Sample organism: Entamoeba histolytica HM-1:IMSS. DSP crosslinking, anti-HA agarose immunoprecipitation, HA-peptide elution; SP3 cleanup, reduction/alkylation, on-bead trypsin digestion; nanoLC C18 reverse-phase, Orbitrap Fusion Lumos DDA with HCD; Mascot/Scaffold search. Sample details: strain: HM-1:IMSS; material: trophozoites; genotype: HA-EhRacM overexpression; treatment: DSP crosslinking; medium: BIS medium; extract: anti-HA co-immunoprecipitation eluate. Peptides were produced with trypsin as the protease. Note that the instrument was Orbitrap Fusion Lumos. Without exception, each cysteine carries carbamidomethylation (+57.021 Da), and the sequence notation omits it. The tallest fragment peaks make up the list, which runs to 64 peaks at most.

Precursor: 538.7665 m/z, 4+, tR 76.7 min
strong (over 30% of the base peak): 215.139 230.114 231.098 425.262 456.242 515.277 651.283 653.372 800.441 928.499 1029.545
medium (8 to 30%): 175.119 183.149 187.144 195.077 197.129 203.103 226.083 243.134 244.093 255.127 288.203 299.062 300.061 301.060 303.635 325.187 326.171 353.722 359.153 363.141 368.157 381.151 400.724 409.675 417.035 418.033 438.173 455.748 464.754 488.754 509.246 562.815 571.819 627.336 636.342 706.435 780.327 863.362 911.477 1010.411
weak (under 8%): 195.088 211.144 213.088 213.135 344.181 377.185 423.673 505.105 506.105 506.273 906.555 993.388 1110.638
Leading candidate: DQHGVNETELTQFIDHLR, probability 0.99
PTMs: none | Theoretical neutral mass: 2151.0345 Da | Bonds covered: 14 of 17 | Organism: Entamoeba histolytica | Order taken from the database: D1-Q2, V5-N6, I14-D15
Marked peaks: {"800.441": "y6", "653.372": "y5", "425.262": "y3", "515.277": "y8++", "456.242": "y7-NH3++", "651.283": "b6", "215.139": "internal LT", "230.114": "internal TQ", "928.499": "y7", "1029.545": "y8", "231.098": "internal ET", "780.327": "b7", "455.748": "y7-H2O++", "438.173": "b4", "571.819": "y9++", "175.119": "y1", "203.103": "internal ET-CO", "911.477": "y7-NH3", "288.203": "y2", "400.724": "y6++", "197.129": "internal LT-H2O", "244.093": "b2", "627.336": "y10-H2O++", "636.342": "y10++", "243.134": "internal EL", "381.151": "b3", "863.362": "b8-H2O", "187.144": "internal LT-CO", "562.815": "y9-H2O++", "464.754": "y7++", "326.171": "internal TEL-H2O", "226.083": "b2-H2O", "363.141": "b3-H2O", "1010.411": "b9", "993.388": "b9-NH3", "377.185": "internal TQF", "213.088": "internal ET-H2O", "195.088": "internal HG", "506.273": "y8-H2O++", "213.135": "y3++", "344.181": "internal TEL"}